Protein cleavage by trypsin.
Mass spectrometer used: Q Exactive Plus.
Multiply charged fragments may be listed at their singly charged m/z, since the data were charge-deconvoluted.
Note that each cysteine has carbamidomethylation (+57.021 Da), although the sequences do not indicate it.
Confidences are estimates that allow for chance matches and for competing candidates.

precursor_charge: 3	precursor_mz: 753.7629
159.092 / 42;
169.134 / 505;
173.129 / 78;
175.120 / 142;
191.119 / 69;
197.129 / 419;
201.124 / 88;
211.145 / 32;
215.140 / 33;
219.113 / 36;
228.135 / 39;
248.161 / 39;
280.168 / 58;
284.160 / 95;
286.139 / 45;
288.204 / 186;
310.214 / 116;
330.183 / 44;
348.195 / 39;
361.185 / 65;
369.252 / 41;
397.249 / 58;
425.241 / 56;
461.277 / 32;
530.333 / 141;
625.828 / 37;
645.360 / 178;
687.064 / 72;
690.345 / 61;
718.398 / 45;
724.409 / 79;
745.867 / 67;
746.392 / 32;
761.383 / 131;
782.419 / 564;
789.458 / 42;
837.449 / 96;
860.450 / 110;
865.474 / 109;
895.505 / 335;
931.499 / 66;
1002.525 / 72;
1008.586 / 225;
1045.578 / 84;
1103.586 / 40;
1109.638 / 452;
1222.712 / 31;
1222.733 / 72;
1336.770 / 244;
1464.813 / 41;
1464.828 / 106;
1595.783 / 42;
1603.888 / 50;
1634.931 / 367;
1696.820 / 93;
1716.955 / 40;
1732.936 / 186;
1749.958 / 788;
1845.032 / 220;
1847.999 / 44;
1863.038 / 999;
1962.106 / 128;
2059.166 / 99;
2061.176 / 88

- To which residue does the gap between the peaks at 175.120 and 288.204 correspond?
  The spacing of 113.084 matches leucine or isoleucine (L/I), whose residue mass is 113.084.

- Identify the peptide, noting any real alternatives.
  * LSPVLN(+0.98)GLQNLTLLHDLELR (high, 98%)

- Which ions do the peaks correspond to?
  169.134 = int(PV-28), 173.129 = a_2, 175.120 = y_1, 197.129 = int(PV), 201.124 = b_2, 215.140 = int(LT), 228.135 = int(NL), 280.168 = b_3-18, 284.160 = int(SPV), 286.139 = int(LN(+0.98)G), 288.204 = y_2, 310.214 = int(PVL), 369.252 = a_4, 397.249 = b_4, 425.241 = int(PVLN(+0.98)), 530.333 = y_4, 645.360 = y_5, 687.064 = y_18^3+, 724.409 = y_12-17^2+, 782.419 = y_6, 789.458 = y_13^2+, 865.474 = b_16^2+, 895.505 = y_7, 1008.586 = y_8, 1109.638 = y_9, 1222.712 = y_10, 1336.770 = y_11, 1464.813 = y_12, 1634.931 = y_14, 1732.936 = y_15-17, 1749.958 = y_15, 1845.032 = y_16-18, 1863.038 = y_16, 1962.106 = y_17, 2059.166 = y_18